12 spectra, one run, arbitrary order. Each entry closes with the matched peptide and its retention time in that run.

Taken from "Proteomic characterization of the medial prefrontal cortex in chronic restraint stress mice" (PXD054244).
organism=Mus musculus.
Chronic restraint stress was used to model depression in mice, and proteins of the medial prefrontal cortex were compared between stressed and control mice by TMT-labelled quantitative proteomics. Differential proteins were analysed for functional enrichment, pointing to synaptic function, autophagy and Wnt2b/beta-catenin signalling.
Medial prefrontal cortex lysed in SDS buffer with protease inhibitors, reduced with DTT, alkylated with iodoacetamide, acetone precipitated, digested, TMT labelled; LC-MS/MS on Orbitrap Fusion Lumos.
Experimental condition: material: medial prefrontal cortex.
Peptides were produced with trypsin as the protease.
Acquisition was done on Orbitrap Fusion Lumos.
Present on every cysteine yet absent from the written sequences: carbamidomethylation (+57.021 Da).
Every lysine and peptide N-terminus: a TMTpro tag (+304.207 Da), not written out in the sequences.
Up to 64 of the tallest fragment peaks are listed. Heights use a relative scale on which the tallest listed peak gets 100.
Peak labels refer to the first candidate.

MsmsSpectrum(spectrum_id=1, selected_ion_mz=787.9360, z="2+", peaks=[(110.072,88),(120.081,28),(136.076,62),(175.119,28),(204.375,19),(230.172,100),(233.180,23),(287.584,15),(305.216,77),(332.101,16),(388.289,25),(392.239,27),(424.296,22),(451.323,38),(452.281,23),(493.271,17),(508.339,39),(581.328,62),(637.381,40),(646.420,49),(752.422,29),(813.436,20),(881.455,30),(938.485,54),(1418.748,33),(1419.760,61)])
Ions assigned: y1 = 451.323; y2 = 508.339; y3 = 637.381; y4 = 752.422; y5 = 881.455; b1 = 452.281; b2 = 581.328; b5 = 938.485; a1 = 424.296; immonium F = 120.081; cleaved tag = 305.216
Hits: {"FELEDEGK": "near certain"}
Retention time: 38.2 min

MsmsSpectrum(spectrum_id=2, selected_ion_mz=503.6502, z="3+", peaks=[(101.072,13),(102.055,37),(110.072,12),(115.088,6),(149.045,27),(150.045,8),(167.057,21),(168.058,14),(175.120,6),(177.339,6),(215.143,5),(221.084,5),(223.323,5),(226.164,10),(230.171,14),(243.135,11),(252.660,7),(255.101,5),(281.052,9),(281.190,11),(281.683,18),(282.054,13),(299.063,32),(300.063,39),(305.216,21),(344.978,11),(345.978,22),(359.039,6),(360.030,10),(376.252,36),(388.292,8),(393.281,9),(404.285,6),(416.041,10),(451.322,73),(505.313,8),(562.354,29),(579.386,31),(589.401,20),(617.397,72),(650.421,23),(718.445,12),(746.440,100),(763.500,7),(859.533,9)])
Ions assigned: y1 = 451.322; y1++ = 226.164; y2 = 579.386; y3 = 650.421; y4 = 763.500; b1 = 376.252; b3 = 617.397; b4 = 746.440; b5 = 859.533; y2-NH3 = 562.354; y2-NH3++ = 281.683; a3 = 589.401; a4 = 718.445; internal LE = 243.135; immonium Q = 101.072; immonium E = 102.055; cleaved tag = 305.216
Hits: {"AQLELAQK": "near certain"}
Retention time: 33.6 min

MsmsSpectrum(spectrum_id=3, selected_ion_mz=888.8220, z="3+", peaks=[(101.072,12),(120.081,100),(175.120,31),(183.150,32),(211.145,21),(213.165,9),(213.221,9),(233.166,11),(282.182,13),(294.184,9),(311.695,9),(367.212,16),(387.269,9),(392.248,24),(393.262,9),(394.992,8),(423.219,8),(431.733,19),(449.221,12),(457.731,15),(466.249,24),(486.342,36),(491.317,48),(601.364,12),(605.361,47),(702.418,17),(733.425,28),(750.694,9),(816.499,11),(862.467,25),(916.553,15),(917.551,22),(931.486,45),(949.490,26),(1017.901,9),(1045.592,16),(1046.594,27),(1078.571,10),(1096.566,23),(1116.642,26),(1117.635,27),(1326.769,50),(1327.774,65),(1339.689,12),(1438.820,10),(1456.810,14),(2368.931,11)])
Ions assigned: y1 = 175.120; y3 = 387.269; y4 = 486.342; y5 = 601.364; y6 = 702.418; y8 = 916.553; y9 = 1045.592; y10 = 1116.642; y12 = 1326.769; b1 = 392.248; b2 = 491.317; b3 = 605.361; b4 = 733.425; b5 = 862.467; b6 = 949.490; b7 = 1096.566; y19-H2O++ = 1078.571; b6-H2O = 931.486; internal PL-CO = 183.150; internal PL = 211.145; internal PLA = 282.182; immonium Q = 101.072; immonium F = 120.081; y12 M+1 = 1327.774
Hits: {"SVNQESFIEPLAETITDVLVR": "near certain"}
Retention time: 61.3 min

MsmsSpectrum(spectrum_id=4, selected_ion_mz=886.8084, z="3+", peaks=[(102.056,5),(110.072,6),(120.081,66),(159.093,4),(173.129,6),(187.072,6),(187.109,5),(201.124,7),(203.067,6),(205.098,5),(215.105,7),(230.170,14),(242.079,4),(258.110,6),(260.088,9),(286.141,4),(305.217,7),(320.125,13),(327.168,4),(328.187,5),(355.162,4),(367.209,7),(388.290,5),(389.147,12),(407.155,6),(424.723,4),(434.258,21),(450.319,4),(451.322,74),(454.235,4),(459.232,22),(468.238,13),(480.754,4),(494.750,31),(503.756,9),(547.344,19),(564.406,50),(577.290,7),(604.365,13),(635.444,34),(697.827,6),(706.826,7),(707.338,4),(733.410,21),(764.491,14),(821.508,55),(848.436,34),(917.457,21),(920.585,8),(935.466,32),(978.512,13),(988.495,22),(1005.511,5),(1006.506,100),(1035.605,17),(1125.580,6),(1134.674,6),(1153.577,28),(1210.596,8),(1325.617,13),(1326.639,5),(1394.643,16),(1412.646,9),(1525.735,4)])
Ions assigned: y1 = 451.322; y2 = 564.406; y3 = 635.444; y4 = 764.491; y5 = 821.508; y6 = 920.585; y7 = 1035.605; y8 = 1134.674; b1 = 434.258; b2 = 547.344; b3 = 604.365; b4 = 733.410; b5 = 848.436; b6 = 935.466; b7 = 1006.506; b8 = 1153.577; b9 = 1210.596; b6-H2O = 917.457; b7-H2O = 988.495; b11-NH3 = 1394.643; a7 = 978.512; a8 = 1125.580; internal SL-CO = 173.129; internal GE = 187.072; internal VD-CO = 187.109; internal SL = 201.124; internal DS = 203.067; internal FG = 205.098; internal VD = 215.105; internal GEA = 258.110; internal VGE = 286.141; internal LVD = 328.187; immonium E = 102.056; immonium F = 120.081; cleaved tag = 305.217
Hits: {"ELGEDSAFGNSLVDVGEALK": "near certain"}
Retention time: 57.5 min

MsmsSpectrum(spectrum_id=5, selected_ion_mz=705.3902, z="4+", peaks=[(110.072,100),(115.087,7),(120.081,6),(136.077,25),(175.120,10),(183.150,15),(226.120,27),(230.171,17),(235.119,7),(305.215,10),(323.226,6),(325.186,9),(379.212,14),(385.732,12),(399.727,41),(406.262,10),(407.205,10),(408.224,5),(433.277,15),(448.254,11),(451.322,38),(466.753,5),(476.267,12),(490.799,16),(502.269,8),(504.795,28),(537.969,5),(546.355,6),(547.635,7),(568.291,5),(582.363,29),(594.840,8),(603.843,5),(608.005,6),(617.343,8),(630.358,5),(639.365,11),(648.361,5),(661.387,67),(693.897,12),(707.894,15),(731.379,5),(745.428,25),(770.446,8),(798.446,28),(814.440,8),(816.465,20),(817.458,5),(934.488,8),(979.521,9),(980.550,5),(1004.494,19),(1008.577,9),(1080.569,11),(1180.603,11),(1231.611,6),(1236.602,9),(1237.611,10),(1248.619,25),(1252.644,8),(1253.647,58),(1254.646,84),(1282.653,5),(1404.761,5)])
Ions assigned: y1 = 451.322; y2 = 582.363; y3 = 745.428; y4 = 816.465; y5 = 979.521; y6 = 1080.569; y9 = 1404.761; b1 = 433.277; b2 = 546.355; b3 = 661.387; b4 = 798.446; b4++ = 399.727; b5++ = 448.254; b6 = 1008.577; b6++ = 504.795; b8++ = 603.843; b9++ = 639.365; b10++ = 707.894; b8-H2O++ = 594.840; b9-H2O++ = 630.358; a4 = 770.446; internal PQ = 226.120; internal HP = 235.119; internal PQV = 325.186; internal PTAH = 407.205; internal PLPTAH = 617.343; immonium H = 110.072; immonium Y = 136.077; cleaved tag = 305.215
Hits: {"QLDHPLPTAHPQVTYAYMK": "near certain"}
Retention time: 34.1 min

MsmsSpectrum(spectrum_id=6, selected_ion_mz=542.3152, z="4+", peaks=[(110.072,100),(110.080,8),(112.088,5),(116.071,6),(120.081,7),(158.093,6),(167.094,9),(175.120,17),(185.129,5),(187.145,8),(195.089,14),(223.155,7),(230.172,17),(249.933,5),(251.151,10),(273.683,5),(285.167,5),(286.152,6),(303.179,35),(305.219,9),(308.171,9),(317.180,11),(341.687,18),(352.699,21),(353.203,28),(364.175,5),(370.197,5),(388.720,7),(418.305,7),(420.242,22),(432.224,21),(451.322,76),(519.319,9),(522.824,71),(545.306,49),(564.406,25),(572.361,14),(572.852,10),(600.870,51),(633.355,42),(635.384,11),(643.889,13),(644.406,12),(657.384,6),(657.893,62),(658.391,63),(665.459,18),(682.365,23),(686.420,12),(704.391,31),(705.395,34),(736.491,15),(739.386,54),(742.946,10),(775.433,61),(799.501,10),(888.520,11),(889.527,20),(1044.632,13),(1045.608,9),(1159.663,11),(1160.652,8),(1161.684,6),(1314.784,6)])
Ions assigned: y1 = 175.120; y2 = 303.179; y3 = 432.224; y4 = 545.306; y5 = 682.365; y5++ = 341.687; y6 = 739.386; y6++ = 370.197; b1 = 418.305; b6 = 1044.632; b6++ = 522.824; b7++ = 572.361; b8++ = 600.870; b9 = 1314.784; b9++ = 657.893; b11++ = 742.946; y1-NH3 = 158.093; y2-H2O = 285.167; y2-NH3 = 286.152; b3-NH3 = 686.420; b4-NH3 = 799.501; internal GH-CO = 167.094; internal GH = 195.089; internal HL-CO = 223.155; internal HL = 251.151; internal IGH = 308.171; immonium H = 110.072; immonium R-NH3 = 112.088; cleaved tag = 305.219; b9++ M+1 = 658.391
Hits: {"LRELLDVGNIGHLEQR": "near certain"}
Retention time: 45.4 min

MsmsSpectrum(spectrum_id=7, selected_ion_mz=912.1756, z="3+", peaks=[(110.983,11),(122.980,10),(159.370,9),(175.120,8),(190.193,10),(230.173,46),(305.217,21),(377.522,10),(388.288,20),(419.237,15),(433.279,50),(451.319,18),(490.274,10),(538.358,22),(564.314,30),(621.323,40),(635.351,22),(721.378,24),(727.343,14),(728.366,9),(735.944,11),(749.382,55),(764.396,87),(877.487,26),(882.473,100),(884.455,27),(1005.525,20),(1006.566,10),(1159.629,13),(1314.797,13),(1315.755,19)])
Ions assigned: y1 = 451.319; y2 = 538.358; y5 = 882.473; y8++ = 735.944; b1 = 433.279; b2 = 564.314; b3 = 635.351; b4 = 764.396; b5 = 877.487; b6 = 1005.525; cleaved tag = 305.217
Hits: {"QMAEIQSTAGVKPSCSK": "near certain"}
Retention time: 30.8 min

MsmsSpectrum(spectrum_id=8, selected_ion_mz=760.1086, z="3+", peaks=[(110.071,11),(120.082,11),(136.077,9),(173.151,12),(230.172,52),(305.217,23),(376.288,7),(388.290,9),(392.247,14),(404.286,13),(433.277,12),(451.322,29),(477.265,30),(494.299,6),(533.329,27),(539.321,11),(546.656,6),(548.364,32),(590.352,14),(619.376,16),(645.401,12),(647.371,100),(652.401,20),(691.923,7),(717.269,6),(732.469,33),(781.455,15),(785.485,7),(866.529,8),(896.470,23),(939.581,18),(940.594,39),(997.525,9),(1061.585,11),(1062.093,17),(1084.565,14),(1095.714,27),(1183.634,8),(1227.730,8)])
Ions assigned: y1 = 451.322; y4 = 1095.714; y4++ = 548.364; y7++ = 691.923; b1 = 392.247; b2 = 539.321; b3 = 652.401; b4 = 781.455; b5 = 896.470; b6 = 997.525; b7 = 1084.565; b8 = 1183.634; immonium F = 120.082; cleaved tag = 305.217
Hits: {"SFLEDTSVPKDK": "near certain"}
Retention time: 36.8 min

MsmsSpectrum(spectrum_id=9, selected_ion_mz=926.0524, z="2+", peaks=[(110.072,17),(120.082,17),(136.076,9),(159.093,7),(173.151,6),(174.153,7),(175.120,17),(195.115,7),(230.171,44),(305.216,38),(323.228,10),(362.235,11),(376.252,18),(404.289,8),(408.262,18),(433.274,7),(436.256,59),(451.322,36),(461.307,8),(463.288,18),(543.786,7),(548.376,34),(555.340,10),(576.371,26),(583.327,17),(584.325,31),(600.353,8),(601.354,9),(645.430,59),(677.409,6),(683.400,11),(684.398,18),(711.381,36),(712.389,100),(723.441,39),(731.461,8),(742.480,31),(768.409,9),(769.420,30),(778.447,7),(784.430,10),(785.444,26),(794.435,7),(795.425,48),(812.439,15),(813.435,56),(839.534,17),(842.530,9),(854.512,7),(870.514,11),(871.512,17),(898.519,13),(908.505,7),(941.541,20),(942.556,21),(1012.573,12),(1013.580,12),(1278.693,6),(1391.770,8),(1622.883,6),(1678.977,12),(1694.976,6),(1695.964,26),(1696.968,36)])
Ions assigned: y1 = 451.322; y2 = 548.376; y3 = 645.430; y4 = 742.480; y5 = 839.534; b1 = 376.252; b2 = 463.288; b3 = 576.371; b4 = 723.441; b5 = 870.514; b6 = 941.541; b7 = 1012.573; immonium F = 120.082; cleaved tag = 305.216; b7 M+1 = 1013.580
Hits: {"ASLFFAAPPPPK": "very likely"}
Retention time: 47.8 min

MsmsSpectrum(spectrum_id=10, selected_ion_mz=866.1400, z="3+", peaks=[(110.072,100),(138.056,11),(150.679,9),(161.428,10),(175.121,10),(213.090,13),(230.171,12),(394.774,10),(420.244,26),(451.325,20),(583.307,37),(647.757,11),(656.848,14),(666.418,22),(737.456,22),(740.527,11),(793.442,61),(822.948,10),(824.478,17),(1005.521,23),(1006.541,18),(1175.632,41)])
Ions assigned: y1 = 451.325; y3 = 666.418; y4 = 737.456; y5 = 824.478; b1 = 420.244; b2 = 583.307; b4 = 793.442; b6 = 1005.521; b8 = 1175.632; b9++ = 656.848; internal PD = 213.090; immonium H = 110.072
Hits: {"DYPLPDVAHVTM[+15.9949]LSASQK": "near certain"}
Retention time: 41.8 min

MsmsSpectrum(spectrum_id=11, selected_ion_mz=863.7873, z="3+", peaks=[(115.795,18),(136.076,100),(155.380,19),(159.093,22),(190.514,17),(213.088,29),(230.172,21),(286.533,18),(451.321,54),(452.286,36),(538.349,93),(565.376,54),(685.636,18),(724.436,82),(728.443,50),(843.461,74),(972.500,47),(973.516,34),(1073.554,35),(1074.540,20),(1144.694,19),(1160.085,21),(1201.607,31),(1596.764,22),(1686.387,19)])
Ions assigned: y1 = 451.321; y2 = 538.349; y3 = 724.436; b1 = 452.286; b2 = 565.376; b3 = 728.443; b4 = 843.461; b5 = 972.500; b6 = 1073.554; b7 = 1201.607; immonium Y = 136.076; immonium W = 159.093
Hits: {"FLYDETQYGTETLWSK": "near certain"}
Retention time: 55.1 min

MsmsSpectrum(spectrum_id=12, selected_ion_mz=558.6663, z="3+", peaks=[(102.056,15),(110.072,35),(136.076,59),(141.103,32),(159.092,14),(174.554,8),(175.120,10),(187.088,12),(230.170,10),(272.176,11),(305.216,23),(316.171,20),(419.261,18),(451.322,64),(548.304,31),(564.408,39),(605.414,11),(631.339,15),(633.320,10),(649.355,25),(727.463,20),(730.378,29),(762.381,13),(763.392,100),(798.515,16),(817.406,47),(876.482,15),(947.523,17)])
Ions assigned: y1 = 451.322; y2 = 564.408; y3 = 727.463; y4 = 798.515; b1 = 419.261; b2 = 548.304; b3 = 649.355; b4 = 763.392; b5 = 876.482; b6 = 947.523; b3-H2O = 631.339; immonium E = 102.056; immonium Y = 136.076; cleaved tag = 305.216
Hits: {"NETNLAYLK": "near certain"}
Retention time: 37.3 min